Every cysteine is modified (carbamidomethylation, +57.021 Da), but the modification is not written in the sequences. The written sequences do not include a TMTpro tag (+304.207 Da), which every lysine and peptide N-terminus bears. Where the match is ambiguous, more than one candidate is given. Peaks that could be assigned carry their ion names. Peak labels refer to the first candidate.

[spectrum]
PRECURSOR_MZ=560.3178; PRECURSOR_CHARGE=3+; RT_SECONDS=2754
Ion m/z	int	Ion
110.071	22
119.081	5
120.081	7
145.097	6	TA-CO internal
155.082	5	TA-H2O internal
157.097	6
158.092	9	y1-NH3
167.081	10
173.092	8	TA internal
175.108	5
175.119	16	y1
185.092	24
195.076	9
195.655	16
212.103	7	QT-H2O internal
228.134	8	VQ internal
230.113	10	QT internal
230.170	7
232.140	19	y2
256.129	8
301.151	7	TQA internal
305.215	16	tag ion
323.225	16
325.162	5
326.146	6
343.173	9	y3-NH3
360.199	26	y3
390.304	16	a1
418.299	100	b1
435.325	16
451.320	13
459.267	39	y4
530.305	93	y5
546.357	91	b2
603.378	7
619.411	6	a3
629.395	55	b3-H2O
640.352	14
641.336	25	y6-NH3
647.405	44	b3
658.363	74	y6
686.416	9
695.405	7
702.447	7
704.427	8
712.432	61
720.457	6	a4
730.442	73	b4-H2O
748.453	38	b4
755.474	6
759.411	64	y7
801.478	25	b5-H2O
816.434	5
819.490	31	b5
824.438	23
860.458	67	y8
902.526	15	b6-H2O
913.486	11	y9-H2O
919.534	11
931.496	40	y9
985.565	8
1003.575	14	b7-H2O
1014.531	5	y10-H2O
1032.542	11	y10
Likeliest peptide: IQTTATTQAVQGR (confidence 0.99)
Modified residues: only the fixed ones | Elemental formula: C64[13C]7H124N20[15N]2O24 | Calculated mass: 1677.9334 Da | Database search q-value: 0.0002 | Protein match: Neurobeachin (Nbea, A0A8I6AP41) | Protein positions: 1272-1284 | Observed mass: 1677.932 Da | Order not shown by the fragments: none

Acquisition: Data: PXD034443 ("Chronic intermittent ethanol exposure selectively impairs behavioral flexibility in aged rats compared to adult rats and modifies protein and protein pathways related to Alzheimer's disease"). In terms of species, the sample is from Rattus norvegicus. Enzymatic digestion was performed using trypsin. Spectrometer: Q Exactive HF.